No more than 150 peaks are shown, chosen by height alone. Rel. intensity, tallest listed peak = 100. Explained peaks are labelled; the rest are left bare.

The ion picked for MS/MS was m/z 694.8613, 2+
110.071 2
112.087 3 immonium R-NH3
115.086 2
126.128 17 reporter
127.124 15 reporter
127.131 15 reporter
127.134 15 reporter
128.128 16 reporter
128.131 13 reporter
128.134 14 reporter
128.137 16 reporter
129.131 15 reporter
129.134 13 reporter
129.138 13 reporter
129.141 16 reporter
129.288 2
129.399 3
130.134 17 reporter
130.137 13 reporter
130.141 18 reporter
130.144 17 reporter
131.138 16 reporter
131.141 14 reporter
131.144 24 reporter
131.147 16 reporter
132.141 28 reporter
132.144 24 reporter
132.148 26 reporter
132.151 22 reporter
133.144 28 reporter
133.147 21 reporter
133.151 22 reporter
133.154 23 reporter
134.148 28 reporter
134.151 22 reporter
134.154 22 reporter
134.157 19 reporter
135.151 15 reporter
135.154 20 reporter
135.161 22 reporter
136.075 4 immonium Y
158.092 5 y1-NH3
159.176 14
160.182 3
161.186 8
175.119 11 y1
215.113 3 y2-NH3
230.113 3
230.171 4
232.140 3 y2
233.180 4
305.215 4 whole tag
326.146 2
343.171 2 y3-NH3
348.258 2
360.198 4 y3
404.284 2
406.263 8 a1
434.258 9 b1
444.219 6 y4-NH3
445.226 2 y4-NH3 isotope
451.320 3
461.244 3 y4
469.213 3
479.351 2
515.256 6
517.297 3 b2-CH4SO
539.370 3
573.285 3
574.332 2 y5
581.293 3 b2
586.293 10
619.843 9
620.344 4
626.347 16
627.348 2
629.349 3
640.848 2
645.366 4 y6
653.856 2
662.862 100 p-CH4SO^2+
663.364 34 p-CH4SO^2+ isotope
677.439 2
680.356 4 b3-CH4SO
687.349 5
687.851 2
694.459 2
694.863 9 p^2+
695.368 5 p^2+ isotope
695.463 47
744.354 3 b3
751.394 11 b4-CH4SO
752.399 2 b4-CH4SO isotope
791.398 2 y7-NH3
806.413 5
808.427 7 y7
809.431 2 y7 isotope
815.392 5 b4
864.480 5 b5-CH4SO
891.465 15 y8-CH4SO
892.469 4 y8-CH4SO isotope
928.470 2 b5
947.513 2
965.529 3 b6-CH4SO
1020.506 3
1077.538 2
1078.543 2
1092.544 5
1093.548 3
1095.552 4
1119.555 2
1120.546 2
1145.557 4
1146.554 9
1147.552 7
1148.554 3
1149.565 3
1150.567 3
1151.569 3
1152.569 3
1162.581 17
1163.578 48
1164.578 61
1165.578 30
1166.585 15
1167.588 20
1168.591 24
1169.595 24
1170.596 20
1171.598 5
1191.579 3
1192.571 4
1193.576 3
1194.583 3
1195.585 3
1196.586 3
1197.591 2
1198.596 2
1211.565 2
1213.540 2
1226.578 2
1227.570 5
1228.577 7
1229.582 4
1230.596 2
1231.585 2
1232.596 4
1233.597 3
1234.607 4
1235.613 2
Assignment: [TMTpro]-EM[Oxidation]YALTQGR, fairly high
Modified residues: a TMTpro tag on the N-terminus and oxidation on M2; Chemical formula: C53[13C]7H98N14[15N]2O19S; Error: -0.7 ppm; Backbone bonds with an ion: 8 of 8; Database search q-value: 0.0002; Protein's organism: Homo sapiens; Precursor neutral mass: 1387.708 Da

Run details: The sample derives from Homo sapiens. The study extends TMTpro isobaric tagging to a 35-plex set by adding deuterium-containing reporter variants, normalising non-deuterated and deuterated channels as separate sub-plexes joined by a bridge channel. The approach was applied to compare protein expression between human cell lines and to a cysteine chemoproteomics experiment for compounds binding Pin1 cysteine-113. Sample details: material: cells. Cleavage enzyme: trypsin. Fragmentation type: HCD.